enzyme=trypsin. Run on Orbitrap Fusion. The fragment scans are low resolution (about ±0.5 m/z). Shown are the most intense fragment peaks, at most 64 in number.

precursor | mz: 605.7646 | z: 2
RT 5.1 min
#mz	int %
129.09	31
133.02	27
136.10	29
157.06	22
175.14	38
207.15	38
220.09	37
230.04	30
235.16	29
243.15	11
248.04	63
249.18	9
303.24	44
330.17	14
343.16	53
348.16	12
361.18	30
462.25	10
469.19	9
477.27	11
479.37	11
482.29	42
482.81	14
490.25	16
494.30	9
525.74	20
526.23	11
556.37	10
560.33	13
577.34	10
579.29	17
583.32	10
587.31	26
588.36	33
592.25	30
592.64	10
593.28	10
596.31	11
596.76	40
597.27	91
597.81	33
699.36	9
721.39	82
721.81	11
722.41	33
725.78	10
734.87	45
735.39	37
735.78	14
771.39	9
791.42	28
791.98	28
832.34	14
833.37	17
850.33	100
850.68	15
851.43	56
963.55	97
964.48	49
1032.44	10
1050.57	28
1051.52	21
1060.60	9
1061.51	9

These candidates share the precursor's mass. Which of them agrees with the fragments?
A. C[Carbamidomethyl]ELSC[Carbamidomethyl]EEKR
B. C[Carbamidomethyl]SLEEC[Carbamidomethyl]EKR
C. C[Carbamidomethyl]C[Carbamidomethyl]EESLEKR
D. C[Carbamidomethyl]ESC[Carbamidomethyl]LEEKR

Answer: B (C[Carbamidomethyl]SLEEC[Carbamidomethyl]EKR). Counting the matched b and y ions gives 7 for A, 12 for B, 5 for C and 4 for D.

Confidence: very strong, 99%
Annotated peaks: y1 175.14 | y2 303.24 | y4 592.25 | y5 721.39 | y6 850.33 | y7 963.55 | y7 2+ 482.29 | y8 1050.57 | y8 2+ 525.74 | b2 248.04 | b3 361.18 | b4 490.25 | y1-H2O 157.06 | y6-H2O 832.34 | y6-NH3 833.37 | b2-H2O 230.04 | b3-H2O 343.16 | a1 133.02 | a2 220.09 | a4 462.25 | parent-H2O 2+ 596.76 | y7 iso1 964.48 | y8 iso1 1051.52